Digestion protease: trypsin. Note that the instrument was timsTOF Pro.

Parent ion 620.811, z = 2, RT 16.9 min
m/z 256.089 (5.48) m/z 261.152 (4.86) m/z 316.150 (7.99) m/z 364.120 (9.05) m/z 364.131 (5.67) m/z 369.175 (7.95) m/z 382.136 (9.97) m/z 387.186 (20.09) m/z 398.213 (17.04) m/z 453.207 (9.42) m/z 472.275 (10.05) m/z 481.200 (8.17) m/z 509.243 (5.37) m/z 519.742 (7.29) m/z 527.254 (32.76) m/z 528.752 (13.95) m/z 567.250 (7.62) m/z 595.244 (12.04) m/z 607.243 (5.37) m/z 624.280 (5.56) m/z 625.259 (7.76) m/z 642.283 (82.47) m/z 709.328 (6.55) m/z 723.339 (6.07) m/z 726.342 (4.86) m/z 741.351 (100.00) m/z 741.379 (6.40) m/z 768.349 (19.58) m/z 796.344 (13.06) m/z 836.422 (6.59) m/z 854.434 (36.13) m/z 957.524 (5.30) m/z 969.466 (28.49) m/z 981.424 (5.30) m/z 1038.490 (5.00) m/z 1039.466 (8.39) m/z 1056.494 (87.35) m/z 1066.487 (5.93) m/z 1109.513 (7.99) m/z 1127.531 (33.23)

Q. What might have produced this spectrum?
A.
1) LASDIVDEHNK (prob. 0.99)

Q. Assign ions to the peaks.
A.
m/z 261.152: y2
m/z 316.150: SDI internal
m/z 369.175: b4-H2O
m/z 382.136: DEH internal
m/z 387.186: b4
m/z 398.213: y3
m/z 481.200: VDEH internal
m/z 509.243: y4-H2O
m/z 519.742: y9-H2O++
m/z 527.254: y4
m/z 528.752: y9++
m/z 624.280: y5-H2O
m/z 625.259: y5-NH3
m/z 642.283: y5
m/z 723.339: y6-H2O
m/z 741.351: y6
m/z 836.422: y7-H2O
m/z 854.434: y7
m/z 969.466: y8
m/z 1038.490: y9-H2O
m/z 1039.466: y9-NH3
m/z 1056.494: y9
m/z 1109.513: y10-H2O
m/z 1127.531: y10

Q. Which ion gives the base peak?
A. Ion: y6. m/z: 741.351. Corresponds to the last 6 residues (VDEHNK), charge 1+.

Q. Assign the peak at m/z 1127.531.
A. It is y10 at m/z 1127.531: the last 10 residues (ASDIVDEHNK), charge 1+.

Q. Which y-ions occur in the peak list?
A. y2, y3, y4, y5, y6, y7, y8, y9 and y10.

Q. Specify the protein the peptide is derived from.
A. Ribosyldihydronicotinamide dehydrogenase [quinone] (LOC122146119, A0A9Q9YG40, Cyprinus carpio), residues 84 to 94.